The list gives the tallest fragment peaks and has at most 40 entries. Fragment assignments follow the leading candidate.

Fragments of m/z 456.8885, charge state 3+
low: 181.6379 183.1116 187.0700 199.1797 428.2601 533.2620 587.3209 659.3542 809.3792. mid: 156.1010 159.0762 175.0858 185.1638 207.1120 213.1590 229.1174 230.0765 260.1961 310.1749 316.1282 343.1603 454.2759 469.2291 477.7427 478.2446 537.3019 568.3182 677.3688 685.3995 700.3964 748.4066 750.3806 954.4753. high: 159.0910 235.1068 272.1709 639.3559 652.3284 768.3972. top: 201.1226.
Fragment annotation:
mz,ion
260.1961,y2 +LK
454.2759,y4 +GH
568.3182,y5 +N
639.3559,y6 +A
768.3972,y7 +E
954.4753,y8 +W
477.7427,y8++
229.1174,b2 +DI
750.3806,y7-H2O
469.2291,y8-NH3++
533.2620,y9-H2O++
201.1226,a2
159.0762,int GE-CO
187.0700,int GE
316.1282,int EW
159.0910,immonium W
478.2446,y8++ 13C
Sequences that fit: {"DIGEWEANGHLK": "confident"}
Elemental formula: C60H89N17O20 | Error: -2.4 ppm | Intensity explained: 53% | Cleavages seen: 7 of 11 | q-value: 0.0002 | Source protein: Long-chain-fatty-acid--CoA ligase 1 (FAA1, P30624) | Organism: Saccharomyces cerevisiae | Neutral mass: 1367.644 Da | Stretches of unproven order: D1-I2, G3-E4, G9-H10, L11-K12

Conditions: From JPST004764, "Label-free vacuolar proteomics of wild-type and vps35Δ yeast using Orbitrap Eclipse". The biological material was derived from Saccharomyces cerevisiae. The sample: strain: BY4741; material: isolated vacuoles; genotype: vps35 deletion; time: stationary phase. Proteins were subjected to digestion with trypsin. Which instrument and fragmentation? Orbitrap Eclipse and HCD.